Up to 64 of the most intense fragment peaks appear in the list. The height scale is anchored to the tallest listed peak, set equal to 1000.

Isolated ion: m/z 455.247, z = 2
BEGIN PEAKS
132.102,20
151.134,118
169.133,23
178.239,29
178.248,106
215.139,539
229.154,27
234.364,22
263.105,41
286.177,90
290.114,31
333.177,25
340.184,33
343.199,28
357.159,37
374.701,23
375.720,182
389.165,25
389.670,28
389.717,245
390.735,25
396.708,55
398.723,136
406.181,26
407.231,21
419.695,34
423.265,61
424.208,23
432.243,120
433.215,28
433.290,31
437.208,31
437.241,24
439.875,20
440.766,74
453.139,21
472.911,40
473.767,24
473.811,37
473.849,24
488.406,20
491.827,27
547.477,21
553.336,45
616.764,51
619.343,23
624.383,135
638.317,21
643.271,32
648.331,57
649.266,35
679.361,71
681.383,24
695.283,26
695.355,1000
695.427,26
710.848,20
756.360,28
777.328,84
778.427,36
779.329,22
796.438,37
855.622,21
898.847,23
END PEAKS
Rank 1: MPGAPLQPV
Assignment confidence: 0.99
PTMs: none
Formula: C41H68N10O11S
Monoisotopic mass: 908.4790 Da
Intensity explained: 38%
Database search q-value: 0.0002
Taxon: Homo sapiens
What each peak is: 215.139 y(2) | 343.199 y(3) | 357.159 b(4) | 553.336 y(5) | 681.383 y(7) | 695.355 b(7)

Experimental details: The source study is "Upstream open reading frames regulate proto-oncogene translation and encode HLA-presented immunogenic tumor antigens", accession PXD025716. The sample is from Homo sapiens. Recorded for this sample: material: CD34-enriched hematopoietic progenitor cells from mobilized blood; clinical group: benign (no hematological malignancy); extract: HLA class I peptides (W6/32 immunoaffinity); method: nano-LC-MS/MS, Orbitrap Fusion Lumos, CID, positive. The peptides went into the measurement without being digested by a protease. How were the ions fragmented? By CID.